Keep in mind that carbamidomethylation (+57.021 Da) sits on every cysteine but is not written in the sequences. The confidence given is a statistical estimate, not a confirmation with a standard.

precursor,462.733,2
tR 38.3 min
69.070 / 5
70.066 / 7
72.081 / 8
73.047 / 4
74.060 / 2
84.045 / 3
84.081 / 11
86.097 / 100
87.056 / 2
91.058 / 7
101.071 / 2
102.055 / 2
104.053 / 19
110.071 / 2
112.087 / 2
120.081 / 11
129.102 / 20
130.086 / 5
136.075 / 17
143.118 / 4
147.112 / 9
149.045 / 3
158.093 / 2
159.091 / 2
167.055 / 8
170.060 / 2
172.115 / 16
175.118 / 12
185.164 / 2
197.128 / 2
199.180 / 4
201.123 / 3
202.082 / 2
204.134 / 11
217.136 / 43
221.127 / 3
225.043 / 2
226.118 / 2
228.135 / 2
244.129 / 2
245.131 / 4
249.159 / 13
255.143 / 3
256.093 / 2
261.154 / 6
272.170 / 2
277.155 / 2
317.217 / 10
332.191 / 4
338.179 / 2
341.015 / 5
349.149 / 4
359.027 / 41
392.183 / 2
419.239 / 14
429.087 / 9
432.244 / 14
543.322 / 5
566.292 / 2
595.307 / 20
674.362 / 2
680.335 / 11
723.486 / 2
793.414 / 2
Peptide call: MINSFANK (0.99)
Formula: C40H65N11O12S
Theoretical neutral mass: 923.4535 Da
Cleavages seen: 6 of 7
Source protein: Lysophospholipase 2 (PLB2, Q03674)
Stretches of unproven order: S4-F5
Fragment annotation:
  147.112 y1
  261.154 y2
  332.191 y3
  566.292 y5
  680.335 y6
  793.414 y7
  245.131 b2
  129.102 y1-H2O
  130.086 y1-NH3
  244.129 y2-NH3
  217.136 a2
  202.082 internal NS
  228.135 internal IN
  349.149 internal NSF
  84.081 imm K-NH3
  86.097 imm L/I
  87.056 imm N
  104.053 imm M
  120.081 imm F

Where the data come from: This sample is of Saccharomyces cerevisiae origin. Conditions of this sample: strain: S288c (ATCC 204508); material: tryptic digest of whole cells with spiked-in protein digests; spike-in mixture: sample 1. Proteins were subjected to digestion with trypsin. Fragment spectra were generated by HCD and measured on Q Exactive.